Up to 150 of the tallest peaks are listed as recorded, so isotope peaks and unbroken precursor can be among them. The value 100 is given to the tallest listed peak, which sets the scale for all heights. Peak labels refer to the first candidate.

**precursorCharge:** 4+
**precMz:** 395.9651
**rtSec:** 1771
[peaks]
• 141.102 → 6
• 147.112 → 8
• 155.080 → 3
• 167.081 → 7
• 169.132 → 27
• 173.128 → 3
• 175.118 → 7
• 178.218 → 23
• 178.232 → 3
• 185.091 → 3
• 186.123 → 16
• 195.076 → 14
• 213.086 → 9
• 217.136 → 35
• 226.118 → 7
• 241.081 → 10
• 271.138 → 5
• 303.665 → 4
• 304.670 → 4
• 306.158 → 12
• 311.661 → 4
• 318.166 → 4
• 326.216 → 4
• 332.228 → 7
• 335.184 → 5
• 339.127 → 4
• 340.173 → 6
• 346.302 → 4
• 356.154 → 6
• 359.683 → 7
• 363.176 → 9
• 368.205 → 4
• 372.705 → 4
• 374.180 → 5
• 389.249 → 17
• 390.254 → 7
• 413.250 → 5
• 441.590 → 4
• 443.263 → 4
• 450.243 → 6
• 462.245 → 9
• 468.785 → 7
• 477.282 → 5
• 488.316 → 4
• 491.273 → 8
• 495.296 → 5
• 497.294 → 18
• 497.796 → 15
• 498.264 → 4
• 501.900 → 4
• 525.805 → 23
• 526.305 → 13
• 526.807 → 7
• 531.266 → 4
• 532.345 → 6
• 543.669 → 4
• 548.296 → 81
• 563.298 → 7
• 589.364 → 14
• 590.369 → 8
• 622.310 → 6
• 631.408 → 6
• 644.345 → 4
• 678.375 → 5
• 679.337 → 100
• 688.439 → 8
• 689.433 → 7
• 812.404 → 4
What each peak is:
147.112 → y1
389.249 → y2
488.316 → y3
589.364 → y4
688.439 → y5
413.250 → y6²⁺
477.282 → y8²⁺
525.805 → y9²⁺
441.590 → y12³⁺
241.081 → b2-H2O
390.254 → y2 M+1
526.305 → y9²⁺ M+1
526.807 → y9²⁺ M+2
590.369 → y4 M+1
Proposed peptides: {"EESGKPGAHVTVK[+114.0429]K": "95%"}
Modified residues: a diglycine remnant of ubiquitin on K13
Formula: C67H113N21O23
Mass error: -0.3 ppm
Matched intensity: 19%
Backbone bonds with an ion: 9 of 13
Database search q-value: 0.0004
Neutral mass: 1579.831 Da
Order not shown by the fragments: S3-K5, G7-A8

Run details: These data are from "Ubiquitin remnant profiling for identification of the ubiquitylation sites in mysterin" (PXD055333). Biological source: Homo sapiens. Experimental condition: strain: HEK293T; material: cells; genotype: mysterin RING finger mutant (H4014N) overexpression; extract: K-ε-GG ubiquitin remnant peptide enrichment. Digestion of the proteins employed trypsin. MS2 spectra: HCD, acquired on Orbitrap Fusion Lumos.